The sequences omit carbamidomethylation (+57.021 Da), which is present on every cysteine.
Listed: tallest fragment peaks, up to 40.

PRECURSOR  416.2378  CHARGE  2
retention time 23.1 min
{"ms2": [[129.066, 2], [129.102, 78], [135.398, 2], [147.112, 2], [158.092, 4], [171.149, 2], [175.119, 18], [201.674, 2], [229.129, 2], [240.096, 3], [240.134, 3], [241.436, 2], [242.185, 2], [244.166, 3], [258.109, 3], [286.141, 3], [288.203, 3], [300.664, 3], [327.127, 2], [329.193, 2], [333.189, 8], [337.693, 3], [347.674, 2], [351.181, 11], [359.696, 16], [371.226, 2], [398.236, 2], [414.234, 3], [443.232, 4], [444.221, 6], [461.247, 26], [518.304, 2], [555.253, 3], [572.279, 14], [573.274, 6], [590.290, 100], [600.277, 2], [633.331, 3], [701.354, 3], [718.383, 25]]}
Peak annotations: 175.119 is y(1), 333.189 is y(3), 461.247 is y(4), 590.290 is y(5), 718.383 is y(6), 359.696 is y(6)(2+), 242.185 is b(2), 371.226 is b(3), 158.092 is y(1)-NH3, 229.129 is y(2)-NH3, 443.232 is y(4)-H2O, 444.221 is y(4)-NH3, 572.279 is y(5)-H2O, 701.354 is y(6)-NH3, 351.181 is y(6)-NH3(2+), 240.096 is EQ-H2O internal, 258.109 is EQ internal
Best match: IKEQSAR (prob. 99%)
Formula: C34H62N12O12
Monoisotopic mass: 830.4610 Da
Precursor mass error: +0.0 ppm
Bond coverage: 5 of 6
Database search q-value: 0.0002
Protein: Serine/threonine-protein kinase mTOR (MTOR, P42345)
Location: 749-755
Protein's organism: Homo sapiens
Precursor neutral mass: 830.461 Da

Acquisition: The sample was obtained from Homo sapiens. Sample details: strain: HEK293T; material: cells; genotype: 3x-FLAG-viperin overexpression; treatment: anti-FLAG pull-down; extract: anti-FLAG immunoprecipitation. Proteins were cut into peptides with trypsin. Instrument and fragmentation method: Orbitrap Fusion, HCD.